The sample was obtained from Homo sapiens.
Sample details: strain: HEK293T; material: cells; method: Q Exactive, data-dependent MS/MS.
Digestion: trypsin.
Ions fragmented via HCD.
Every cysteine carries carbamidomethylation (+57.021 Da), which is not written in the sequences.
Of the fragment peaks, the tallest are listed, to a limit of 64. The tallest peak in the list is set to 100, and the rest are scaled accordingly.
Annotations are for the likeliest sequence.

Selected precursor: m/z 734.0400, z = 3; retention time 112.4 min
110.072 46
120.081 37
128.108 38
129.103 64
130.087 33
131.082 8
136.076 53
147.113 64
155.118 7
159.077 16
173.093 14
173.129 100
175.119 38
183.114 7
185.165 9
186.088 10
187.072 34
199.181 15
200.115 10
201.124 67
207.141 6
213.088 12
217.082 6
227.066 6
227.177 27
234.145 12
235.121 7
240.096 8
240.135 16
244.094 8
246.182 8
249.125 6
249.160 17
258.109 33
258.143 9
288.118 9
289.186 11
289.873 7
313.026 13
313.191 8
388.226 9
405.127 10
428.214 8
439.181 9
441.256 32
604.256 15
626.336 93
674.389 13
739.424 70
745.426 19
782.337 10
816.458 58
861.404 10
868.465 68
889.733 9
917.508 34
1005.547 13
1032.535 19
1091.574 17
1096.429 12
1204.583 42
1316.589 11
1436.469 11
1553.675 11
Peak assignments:
147.11: y1
674.39: y5
745.43: y6
816.46: y7
917.51: y8
1032.54: y9
1204.58: y11
200.12: b1
441.26: b3
626.34: b5
739.42: b6
868.47: b7
129.10: y1-H2O
130.09: y1-NH3
258.14: y2-H2O
288.12: int. DTA
428.21: int. GQLE
Rank 1: (carb)-RLQGQLEQGDDTAAERLEK, probability 0.99
Modifications: carbamylation on the N-terminus | Theoretical neutral mass: 2199.0880 Da | Precursor mass error: +4.6 ppm | Share of listed intensity explained: 43% | Protein's organism: Homo sapiens | Neutral mass: 2199.098 Da | Order not shown by the fragments: L2-Q3, G4-Q5, G9-D10, E15-E18